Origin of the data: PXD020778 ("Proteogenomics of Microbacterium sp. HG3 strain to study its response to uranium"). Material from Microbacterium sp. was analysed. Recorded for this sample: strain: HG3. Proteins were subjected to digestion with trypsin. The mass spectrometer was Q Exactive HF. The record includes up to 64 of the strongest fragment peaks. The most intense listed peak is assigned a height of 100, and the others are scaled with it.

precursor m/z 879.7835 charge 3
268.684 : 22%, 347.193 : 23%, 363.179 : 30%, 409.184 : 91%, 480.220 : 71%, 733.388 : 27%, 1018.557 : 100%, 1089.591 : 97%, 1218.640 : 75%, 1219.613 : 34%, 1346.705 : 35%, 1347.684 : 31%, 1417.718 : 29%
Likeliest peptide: EAAHAAEKVNQAAQEATAIRTEAEK
Certainty: 90%
Lower-ranked matches: none close
Theoretical neutral mass: 2636.3154 Da; Precursor error: +5.0 ppm; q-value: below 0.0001; Observed mass: 2636.329 Da
Ion assignments: y3 347.19, y6 733.39, y9 1018.56, y10 1089.59, y11 1218.64, y12 1346.71, y13 1417.72, b4 409.18, b5 480.22